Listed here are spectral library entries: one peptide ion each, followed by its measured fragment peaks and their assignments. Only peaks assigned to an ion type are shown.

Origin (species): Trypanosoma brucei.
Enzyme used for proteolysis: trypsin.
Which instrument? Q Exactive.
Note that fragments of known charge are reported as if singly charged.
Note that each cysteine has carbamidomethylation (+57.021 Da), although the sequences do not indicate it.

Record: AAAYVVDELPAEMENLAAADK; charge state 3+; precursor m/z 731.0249
1259.593 <100> (y12)
136.076 <70> (imm. Y)
169.097 <34> (internal PA)
147.113 <34> (y1)
962.456 <34> (y9)
143.082 <33> (b2)
702.375 <29> (y7)
141.102 <29> (internal PA-CO)
214.118 <28> (b3)
298.140 <25> (internal PAE)
215.102 <25> (internal VD)
831.416 <21> (y8)
476.250 <21> (b5)
102.055 <20> (imm. E)
1162.539 <20> (y11)
1091.501 <20> (y10)
245.077 <18> (internal DE)
404.217 <13> (y4)
129.102 <12> (y1-H2O)
475.250 <12> (y5)
130.086 <11> (y1-NH3)
349.186 <10> (a4)
377.181 <9> (b4)
333.177 <9> (y3)
448.256 <9> (a5)
358.161 <8> (internal DEL)
104.054 <8> (imm. M)
Probability: 99%

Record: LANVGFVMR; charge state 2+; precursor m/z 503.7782
609.319 <100> (y5)
822.431 <63> (y7)
157.134 <33> (a2)
708.387 <27> (y6)
175.119 <27> (y1)
185.129 <27> (b2)
893.466 <25> (y8)
120.081 <24> (imm. F)
299.172 <23> (b3)
186.123 <21> (internal NV-CO)
552.297 <14> (y4)
805.403 <11> (y7-NH3)
876.441 <10> (y8-NH3)
186.089 <7> (internal AN)
289.134 <6> (y2-NH3)
405.226 <6> (y3)
104.053 <5> (imm. M)
158.093 <5> (y1-NH3)
304.166 <5> (internal VGF)
306.159 <5> (y2)
214.119 <4> (internal NV)
Probability: 99%

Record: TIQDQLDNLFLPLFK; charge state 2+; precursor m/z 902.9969
504.319 <100> (y4)
187.145 <50> (a2)
294.181 <29> (y2)
101.072 <22> (imm. Q)
1106.625 <18> (y9)
764.467 <14> (y6)
244.092 <14> (internal QD)
617.401 <13> (y5)
215.140 <12> (b2)
1219.697 <10> (y10)
120.081 <10> (imm. F)
211.144 <9> (internal LP)
372.151 <8> (internal QDQ)
147.113 <8> (y1)
991.588 <8> (y8)
343.199 <8> (b3)
129.103 <7> (y1-H2O)
358.212 <4> (internal FLP)
130.086 <4> (y1-NH3)
242.151 <3> (internal IQ)
276.170 <3> (y2-H2O)
343.160 <3> (internal LDN)
458.225 <3> (b4)
183.150 <3> (internal LP-CO)
485.236 <3> (internal IQDQ)
197.129 <3> (b2-H2O)
Probability: 99%

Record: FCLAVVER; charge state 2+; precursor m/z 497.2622
120.081 <100> (imm. F)
686.421 <93> (y6)
573.337 <64> (y5)
175.119 <49> (y1)
308.107 <26> (b2)
502.300 <25> (y4)
846.452 <21> (y7)
403.232 <13> (y3)
158.093 <8> (y1-NH3)
102.056 <8> (imm. E)
Probability: 99%